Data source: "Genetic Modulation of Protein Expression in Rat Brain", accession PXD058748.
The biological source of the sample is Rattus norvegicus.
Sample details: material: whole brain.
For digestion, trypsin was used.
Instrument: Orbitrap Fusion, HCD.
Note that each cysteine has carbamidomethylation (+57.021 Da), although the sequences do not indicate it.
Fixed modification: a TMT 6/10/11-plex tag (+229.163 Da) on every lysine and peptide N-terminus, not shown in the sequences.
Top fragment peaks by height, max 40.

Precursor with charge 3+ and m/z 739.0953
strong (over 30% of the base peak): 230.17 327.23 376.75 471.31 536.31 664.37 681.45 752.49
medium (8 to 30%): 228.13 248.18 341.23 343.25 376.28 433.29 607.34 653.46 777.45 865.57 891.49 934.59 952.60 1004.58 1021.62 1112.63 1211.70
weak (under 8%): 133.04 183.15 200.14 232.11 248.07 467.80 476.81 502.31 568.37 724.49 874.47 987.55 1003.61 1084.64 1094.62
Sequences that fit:
1. LQPIALSCVLNIGACK (99%)
Molecular formula: C92[13C]8H173N23[15N]2O26S2
Calculated monoisotopic mass: 2214.2634 Da
Backbone bonds with an ion: 15 of 15
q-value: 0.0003
Peak identities: 133.04 [immonium C(cam)], 200.14 [int(LN-28)], 228.13 [int(LN)], 230.17 [whole tag], 248.07 [int(SC)], 343.25 [b1], 376.28 [y1], 471.31 [b2], 536.31 [y2], 568.37 [b3], 607.34 [y3], 653.46 [a4], 664.37 [y4], 681.45 [b4], 724.49 [a5], 752.49 [b5], 777.45 [y5], 865.57 [b6], 874.47 [y6-17], 891.49 [y6], 934.59 [b7-18], 952.60 [b7], 987.55 [y7-17], 1004.58 [y7], 1084.64 [a8], 1094.62 [b8-18], 1112.63 [b8], 1211.70 [b9]